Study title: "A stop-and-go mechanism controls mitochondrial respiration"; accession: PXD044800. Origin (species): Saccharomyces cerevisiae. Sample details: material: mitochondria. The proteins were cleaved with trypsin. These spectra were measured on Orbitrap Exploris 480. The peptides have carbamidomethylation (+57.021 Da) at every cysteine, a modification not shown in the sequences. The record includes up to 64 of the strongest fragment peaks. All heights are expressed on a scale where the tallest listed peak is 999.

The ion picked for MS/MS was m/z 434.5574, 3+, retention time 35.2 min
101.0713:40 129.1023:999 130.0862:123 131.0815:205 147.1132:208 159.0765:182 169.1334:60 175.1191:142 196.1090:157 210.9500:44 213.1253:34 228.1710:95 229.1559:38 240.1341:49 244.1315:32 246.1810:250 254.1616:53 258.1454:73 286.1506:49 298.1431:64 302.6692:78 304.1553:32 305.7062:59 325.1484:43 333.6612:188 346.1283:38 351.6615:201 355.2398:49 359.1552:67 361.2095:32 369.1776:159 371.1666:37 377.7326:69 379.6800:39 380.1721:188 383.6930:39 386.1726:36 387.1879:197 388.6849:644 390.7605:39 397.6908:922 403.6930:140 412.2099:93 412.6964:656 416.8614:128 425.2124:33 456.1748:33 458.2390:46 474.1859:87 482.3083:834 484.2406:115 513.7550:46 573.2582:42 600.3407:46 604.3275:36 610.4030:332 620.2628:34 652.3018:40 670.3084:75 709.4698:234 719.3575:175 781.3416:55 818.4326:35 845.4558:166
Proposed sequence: [Formyl]-TKEPVDDKDVK - likely; or T[Formyl]KEPVDDKDVK - unlikely
Taxon: Saccharomyces cerevisiae; Neutral mass: 1300.650 Da
Identified fragments under the best match: y1-H2O+ at 129.1023, y1-NH3+ at 130.0862, y1+ at 147.1132, y2-H2O+ at 228.1710, y2-NH3+ at 229.1559, b2-H2O+ at 240.1341, y2+ at 246.1810, b2+ at 258.1454, y5++ at 302.6692, y3+ at 361.2095, b3-H2O+ at 369.1776, b3+ at 387.1879, y8++ at 458.2390, b4+ at 484.2406, y9-H2O++ at 513.7550, y5+ at 604.3275, y6+ at 719.3575, y7+ at 818.4326